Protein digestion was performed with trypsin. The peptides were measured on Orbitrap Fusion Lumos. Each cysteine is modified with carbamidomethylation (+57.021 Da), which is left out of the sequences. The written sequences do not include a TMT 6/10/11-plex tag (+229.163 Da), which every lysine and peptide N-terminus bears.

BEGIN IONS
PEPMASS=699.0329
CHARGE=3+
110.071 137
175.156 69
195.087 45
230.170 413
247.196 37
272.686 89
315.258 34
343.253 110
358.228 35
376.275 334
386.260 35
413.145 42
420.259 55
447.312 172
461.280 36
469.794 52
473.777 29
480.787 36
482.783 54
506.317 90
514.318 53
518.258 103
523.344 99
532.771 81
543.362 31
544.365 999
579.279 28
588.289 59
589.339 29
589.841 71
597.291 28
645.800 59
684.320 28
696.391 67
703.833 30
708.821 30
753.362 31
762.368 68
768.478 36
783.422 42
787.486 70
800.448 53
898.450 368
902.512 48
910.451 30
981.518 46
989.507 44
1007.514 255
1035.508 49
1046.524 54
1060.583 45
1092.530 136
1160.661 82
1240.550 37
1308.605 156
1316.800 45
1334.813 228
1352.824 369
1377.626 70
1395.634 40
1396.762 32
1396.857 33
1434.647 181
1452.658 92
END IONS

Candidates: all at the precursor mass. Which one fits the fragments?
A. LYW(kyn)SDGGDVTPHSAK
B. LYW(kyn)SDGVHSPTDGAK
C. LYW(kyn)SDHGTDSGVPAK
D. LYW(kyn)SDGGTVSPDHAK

C
Matched b and y fragment ions: 7 for A, 7 for B, 19 for C and 7 for D.

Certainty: highly likely
Peak assignments: {"110.071": "immonium H", "195.087": "internal-HG", "230.170": "tag ion", "272.686": "y3^2+", "315.258": "a1", "343.253": "b1", "376.275": "y1", "447.312": "y2", "506.317": "b2", "518.258": "b6^2+", "544.365": "y3", "588.289": "b8-18^2+", "597.291": "b8^2+", "645.800": "b9-18^2+", "696.391": "b3", "783.422": "b4", "787.486": "y6", "898.450": "b5", "902.512": "y7", "1007.514": "a6", "1035.508": "b6", "1060.583": "y9", "1092.530": "b7", "1308.605": "b9", "1377.626": "b10-18", "1395.634": "b10", "1434.647": "b11-18", "1452.658": "b11"}